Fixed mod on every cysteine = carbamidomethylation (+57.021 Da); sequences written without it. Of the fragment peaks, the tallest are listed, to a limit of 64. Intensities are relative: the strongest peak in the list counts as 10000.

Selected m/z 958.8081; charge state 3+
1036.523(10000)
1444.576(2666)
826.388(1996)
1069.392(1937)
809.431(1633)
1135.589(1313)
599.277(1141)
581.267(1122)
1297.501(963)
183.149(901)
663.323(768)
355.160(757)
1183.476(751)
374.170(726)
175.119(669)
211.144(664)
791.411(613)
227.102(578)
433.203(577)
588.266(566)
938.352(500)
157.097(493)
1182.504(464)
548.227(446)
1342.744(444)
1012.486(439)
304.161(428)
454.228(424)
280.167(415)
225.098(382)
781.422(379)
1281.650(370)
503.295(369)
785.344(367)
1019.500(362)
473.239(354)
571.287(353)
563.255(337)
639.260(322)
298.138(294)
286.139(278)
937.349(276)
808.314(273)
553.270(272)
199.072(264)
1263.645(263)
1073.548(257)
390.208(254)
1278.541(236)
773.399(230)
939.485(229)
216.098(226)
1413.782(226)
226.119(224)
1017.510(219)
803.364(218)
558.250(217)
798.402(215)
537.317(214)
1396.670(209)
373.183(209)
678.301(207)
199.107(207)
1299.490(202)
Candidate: HSSSSLPLPEFVDNTQVPIYCLNTR, probability 0.99
PTMs: only the fixed ones | Chemical formula: C126H196N34O41S | Intensity explained: 55% | Bonds covered: 12 of 24 | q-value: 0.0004 | Residues the ladder does not order: H1-S2, S3-L6, P7-V12, N14-T15, P18-I19, N23-T24
Matched peaks:
1036.523(10000) (y8)
1444.576(2666) (none)
826.388(1996) (y6)
1069.392(1937) (none)
809.431(1633) (none)
1135.589(1313) (y9)
599.277(1141) (b6)
581.267(1122) (b6-18)
1297.501(963) (none)
183.149(901) (internal LP-28)
663.323(768) (y5)
355.160(757) (none)
1183.476(751) (none)
374.170(726) (internal PEF)
175.119(669) (y1)
211.144(664) (internal LP)
791.411(613) (b8-18)
227.102(578) (internal PE)
433.203(577) (none)
588.266(566) (internal PEFVD)
938.352(500) (none)
157.097(493) (none)
1182.504(464) (none)
548.227(446) (none)
1342.744(444) (none)
1012.486(439) (none)
304.161(428) (none)
454.228(424) (none)
280.167(415) (none)
225.098(382) (b2)
781.422(379) (none)
1281.650(370) (b12)
503.295(369) (y4)
785.344(367) (none)
1019.500(362) (y8-17)
473.239(354) (internal PEFV)
571.287(353) (none)
563.255(337) (none)
639.260(322) (none)
298.138(294) (none)
286.139(278) (none)
937.349(276) (none)
808.314(273) (none)
553.270(272) (none)
199.072(264) (none)
1263.645(263) (y10)
1073.548(257) (none)
390.208(254) (y3)
1278.541(236) (none)
773.399(230) (none)
939.485(229) (none)
216.098(226) (internal NT)
1413.782(226) (none)
226.119(224) (none)
1017.510(219) (none)
803.364(218) (none)
558.250(217) (none)
798.402(215) (none)
537.317(214) (none)
1396.670(209) (b13)
373.183(209) (y3-17)
678.301(207) (none)
199.107(207) (internal PE-28)
1299.490(202) (none)

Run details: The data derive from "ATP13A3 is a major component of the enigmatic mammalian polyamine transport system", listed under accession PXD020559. Sample origin: Cricetulus griseus. The study asks why mutant Chinese hamster ovary cells (CHO-MG) take up less polyamine and resist the polyamine synthesis inhibitor MGBG. Label-free membrane proteomics compared four biological replicates each of wild-type CHO and CHO-MG cells, alongside genome sequencing and knockdown or complementation of ATP13A3. Sample conditions: strain: CHO cells; material: cells; extract: membrane fraction. The enzyme used for digestion was trypsin. Acquired on Q Exactive HF. Processing: isotope clusters collapsed and converted to charge 1; other peaks left as measured.